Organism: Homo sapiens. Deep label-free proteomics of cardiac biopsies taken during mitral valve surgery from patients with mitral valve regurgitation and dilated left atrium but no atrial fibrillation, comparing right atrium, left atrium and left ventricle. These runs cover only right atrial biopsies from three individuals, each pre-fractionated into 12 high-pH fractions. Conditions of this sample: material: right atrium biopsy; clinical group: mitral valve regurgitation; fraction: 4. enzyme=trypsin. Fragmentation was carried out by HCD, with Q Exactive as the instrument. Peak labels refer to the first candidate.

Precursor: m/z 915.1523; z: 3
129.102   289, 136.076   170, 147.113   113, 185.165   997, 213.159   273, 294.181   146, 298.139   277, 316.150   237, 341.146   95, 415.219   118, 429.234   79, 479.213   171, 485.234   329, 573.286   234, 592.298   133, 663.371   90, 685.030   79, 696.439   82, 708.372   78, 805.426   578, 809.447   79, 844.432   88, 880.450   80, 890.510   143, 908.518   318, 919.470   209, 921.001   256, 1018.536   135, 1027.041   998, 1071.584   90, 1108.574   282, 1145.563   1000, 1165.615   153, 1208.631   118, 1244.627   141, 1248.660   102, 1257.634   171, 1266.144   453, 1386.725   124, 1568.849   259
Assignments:
mz,ion
147.113,y1+
294.181,y2+
708.372,y6+
805.426,y7+
919.470,y8+
1145.563,y10+
573.286,y10++
1244.627,y11+
1568.849,y14+
921.001,y17++
1027.041,y19++
1108.574,y20++
1208.631,y22++
1266.144,y23++
844.432,y23+++
213.159,b2+
415.219,b4+
1018.536,b19++
129.102,y1-H2O+
1257.634,y23-NH3++
185.165,a2+
298.139,internal-N(deam)SL-H2O
316.150,internal-N(deam)SL
341.146,internal-PEN
479.213,internal-N(deam)SLY
485.234,internal-PDGSK
136.076,imm Y
First choice: LVN(deam)SLYPDGSKPVKVPENPPSMVFK (confidence 0.99)
Molecular formula: C126H199N29O37S; Error: +1.8 ppm; Matched intensity: 84%; Cleavages seen: 14 of 24; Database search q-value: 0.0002; Source protein: Transgelin (TAGLN, Q01995); Location: 65-89; Taxon: Homo sapiens